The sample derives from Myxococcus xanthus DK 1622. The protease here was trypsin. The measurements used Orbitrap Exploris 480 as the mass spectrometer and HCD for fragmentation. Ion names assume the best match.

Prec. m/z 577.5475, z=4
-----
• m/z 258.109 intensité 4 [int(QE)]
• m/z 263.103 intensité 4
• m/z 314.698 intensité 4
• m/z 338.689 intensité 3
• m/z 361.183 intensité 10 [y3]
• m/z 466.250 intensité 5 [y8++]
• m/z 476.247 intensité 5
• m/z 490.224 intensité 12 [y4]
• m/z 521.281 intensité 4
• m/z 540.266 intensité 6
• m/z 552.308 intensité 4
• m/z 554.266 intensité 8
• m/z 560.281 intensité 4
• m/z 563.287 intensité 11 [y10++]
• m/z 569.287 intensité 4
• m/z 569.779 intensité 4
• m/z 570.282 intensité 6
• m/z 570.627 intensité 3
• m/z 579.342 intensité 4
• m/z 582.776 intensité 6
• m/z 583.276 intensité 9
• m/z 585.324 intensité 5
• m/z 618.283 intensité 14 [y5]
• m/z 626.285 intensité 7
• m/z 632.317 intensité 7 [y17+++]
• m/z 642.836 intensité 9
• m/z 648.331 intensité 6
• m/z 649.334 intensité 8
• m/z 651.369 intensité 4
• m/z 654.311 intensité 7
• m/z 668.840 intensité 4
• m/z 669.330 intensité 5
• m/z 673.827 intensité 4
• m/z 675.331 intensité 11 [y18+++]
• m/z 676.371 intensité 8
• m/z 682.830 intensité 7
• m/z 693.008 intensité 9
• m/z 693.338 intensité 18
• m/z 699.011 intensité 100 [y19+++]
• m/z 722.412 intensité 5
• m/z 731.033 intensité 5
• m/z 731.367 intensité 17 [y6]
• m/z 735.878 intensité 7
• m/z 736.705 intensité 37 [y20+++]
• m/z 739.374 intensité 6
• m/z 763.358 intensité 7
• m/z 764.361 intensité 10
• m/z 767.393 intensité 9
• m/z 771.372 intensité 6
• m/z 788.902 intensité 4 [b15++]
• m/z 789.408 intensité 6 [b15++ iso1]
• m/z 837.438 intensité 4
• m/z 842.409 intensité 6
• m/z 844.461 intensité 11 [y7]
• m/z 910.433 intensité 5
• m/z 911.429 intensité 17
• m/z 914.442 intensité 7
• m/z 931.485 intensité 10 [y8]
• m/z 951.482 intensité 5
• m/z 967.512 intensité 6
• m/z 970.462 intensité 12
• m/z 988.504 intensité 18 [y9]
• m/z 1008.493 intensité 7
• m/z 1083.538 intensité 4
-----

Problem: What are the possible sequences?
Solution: VLAEADRQLGEHGSLLQEGER
Confidence: high

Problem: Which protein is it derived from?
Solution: Chaperone protein HscA homolog (hscA, Q1D2G2), residues 538 to 558.